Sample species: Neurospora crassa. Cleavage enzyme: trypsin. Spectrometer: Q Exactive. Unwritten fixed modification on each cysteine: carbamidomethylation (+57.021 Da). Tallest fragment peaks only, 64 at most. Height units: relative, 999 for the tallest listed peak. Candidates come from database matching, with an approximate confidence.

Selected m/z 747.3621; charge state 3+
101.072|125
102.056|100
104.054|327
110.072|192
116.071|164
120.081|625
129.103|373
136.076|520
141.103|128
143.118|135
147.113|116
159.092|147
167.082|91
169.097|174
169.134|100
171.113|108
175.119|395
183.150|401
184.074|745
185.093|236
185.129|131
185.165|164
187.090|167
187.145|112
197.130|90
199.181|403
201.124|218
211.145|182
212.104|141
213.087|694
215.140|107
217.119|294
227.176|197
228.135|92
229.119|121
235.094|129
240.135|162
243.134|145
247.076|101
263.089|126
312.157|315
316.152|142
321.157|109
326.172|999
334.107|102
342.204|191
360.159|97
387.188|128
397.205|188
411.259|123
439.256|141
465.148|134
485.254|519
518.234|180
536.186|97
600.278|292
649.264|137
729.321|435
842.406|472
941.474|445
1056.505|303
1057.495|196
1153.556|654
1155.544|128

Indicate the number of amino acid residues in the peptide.
Length: 19 residues.

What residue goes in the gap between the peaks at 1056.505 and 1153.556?
The difference is 97.051, which corresponds to proline (P), residue mass 97.053.

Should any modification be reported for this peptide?
None to report.

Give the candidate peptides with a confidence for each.
MMSDIAPIDLPDVIEDFYR
Match confidence: 99%
Close rivals: none in contention

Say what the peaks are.
internal PID at 326.172, y9 at 1153.556, imm. F at 120.081, imm. Y at 136.076, y3 at 485.254, y6 at 842.406, y7 at 941.474, y5 at 729.321, y1 at 175.119, imm. M at 104.054, internal PDV at 312.157, y8 at 1056.505, y4 at 600.278, internal IDL at 342.204, internal SDI at 316.152, internal PIDL at 439.256, b6 at 649.264, b4 at 465.148, a2 at 235.094, internal SDIA at 387.188, b2 at 263.089, y2-NH3 at 321.157, internal MSD at 334.107, imm. E at 102.056

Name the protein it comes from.
Karyopherin (NCU06355, Q7S9V1), residues 757 to 775.